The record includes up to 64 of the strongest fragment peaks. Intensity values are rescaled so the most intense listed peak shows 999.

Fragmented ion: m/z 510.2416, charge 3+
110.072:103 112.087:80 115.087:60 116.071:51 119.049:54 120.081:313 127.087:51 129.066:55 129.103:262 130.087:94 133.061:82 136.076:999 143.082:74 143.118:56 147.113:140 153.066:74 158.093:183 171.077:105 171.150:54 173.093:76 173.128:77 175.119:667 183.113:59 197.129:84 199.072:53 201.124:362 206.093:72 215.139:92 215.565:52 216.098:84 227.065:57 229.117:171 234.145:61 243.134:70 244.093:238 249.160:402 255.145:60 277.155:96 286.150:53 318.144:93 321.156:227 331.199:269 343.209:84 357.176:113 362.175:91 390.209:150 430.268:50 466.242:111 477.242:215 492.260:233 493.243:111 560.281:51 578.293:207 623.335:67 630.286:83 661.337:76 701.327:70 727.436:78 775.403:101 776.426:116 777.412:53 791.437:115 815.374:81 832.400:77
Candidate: YLDQIGNM[Oxidation]TSSQR
Confidence: highly likely, 90%
Matched intensity: 37%
Source protein: LIM domain only protein 7 (LMO7, Q8WWI1)
Location: 1440-1452
Order taken from the database: Y1-L2, D3-M8, S11-Q12
Peak assignments:
110.072 103 unassigned
112.087 80 imm R-NH3
115.087 60 unassigned
116.071 51 unassigned
119.049 54 unassigned
120.081 313 unassigned
127.087 51 unassigned
129.066 55 unassigned
129.103 262 unassigned
130.087 94 unassigned
133.061 82 unassigned
136.076 999 imm Y
143.082 74 unassigned
143.118 56 unassigned
147.113 140 unassigned
153.066 74 unassigned
158.093 183 y1-NH3
171.077 105 unassigned
171.150 54 unassigned
173.093 76 unassigned
173.128 77 unassigned
175.119 667 y1
183.113 59 unassigned
197.129 84 unassigned
199.072 53 unassigned
201.124 362 unassigned
206.093 72 unassigned
215.139 92 unassigned
215.565 52 unassigned
216.098 84 unassigned
227.065 57 unassigned
229.117 171 unassigned
234.145 61 unassigned
243.134 70 unassigned
244.093 238 unassigned
249.160 402 a2
255.145 60 unassigned
277.155 96 b2
286.150 53 y2-NH3
318.144 93 unassigned
321.156 227 unassigned
331.199 269 unassigned
343.209 84 unassigned
357.176 113 internal LDQ
362.175 91 unassigned
390.209 150 y3
430.268 50 unassigned
466.242 111 unassigned
477.242 215 y4
492.260 233 unassigned
493.243 111 unassigned
560.281 51 y5-H2O
578.293 207 y5
623.335 67 unassigned
630.286 83 unassigned
661.337 76 unassigned
701.327 70 unassigned
727.436 78 unassigned
775.403 101 unassigned
776.426 116 unassigned
777.412 53 unassigned
791.437 115 unassigned
815.374 81 unassigned
832.400 77 unassigned

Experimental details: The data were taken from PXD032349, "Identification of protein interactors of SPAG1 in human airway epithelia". Sample origin: Homo sapiens. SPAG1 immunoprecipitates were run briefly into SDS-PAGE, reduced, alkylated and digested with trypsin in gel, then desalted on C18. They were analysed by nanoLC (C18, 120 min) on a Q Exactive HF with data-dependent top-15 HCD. The proteins underwent trypsin digestion. The mass spectrometer used was Q Exactive HF, with HCD as the fragmentation method.